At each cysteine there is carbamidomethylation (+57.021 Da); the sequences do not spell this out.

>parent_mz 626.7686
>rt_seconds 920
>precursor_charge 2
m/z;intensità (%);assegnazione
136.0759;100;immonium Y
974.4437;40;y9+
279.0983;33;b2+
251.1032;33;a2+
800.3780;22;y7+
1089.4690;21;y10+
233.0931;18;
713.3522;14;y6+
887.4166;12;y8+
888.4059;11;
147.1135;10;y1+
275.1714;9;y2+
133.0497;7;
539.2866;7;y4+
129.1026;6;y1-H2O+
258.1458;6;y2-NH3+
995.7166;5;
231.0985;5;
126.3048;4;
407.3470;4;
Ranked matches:
  YDSSSSSTYQK (confidence 99%)
Mods: none
Molecular formula: C52H77N13O23
Calculated mass: 1251.5255 Da
Bond coverage: 8 of 10
Protein match: saccharopepsin (AO090003000693, Q2UKS5)
Residues: 126-136
Species: Aspergillus oryzae
Neutral mass: 1251.523 Da
Residues the ladder does not order: T8-Y9

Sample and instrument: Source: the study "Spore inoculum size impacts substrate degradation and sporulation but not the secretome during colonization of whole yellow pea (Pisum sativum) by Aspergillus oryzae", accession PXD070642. Species listed for the study: Lathyrus oleraceus and Aspergillus oryzae RIB40. Proteins were cut into peptides with trypsin. Mass spectrometer used: Orbitrap Exploris 480.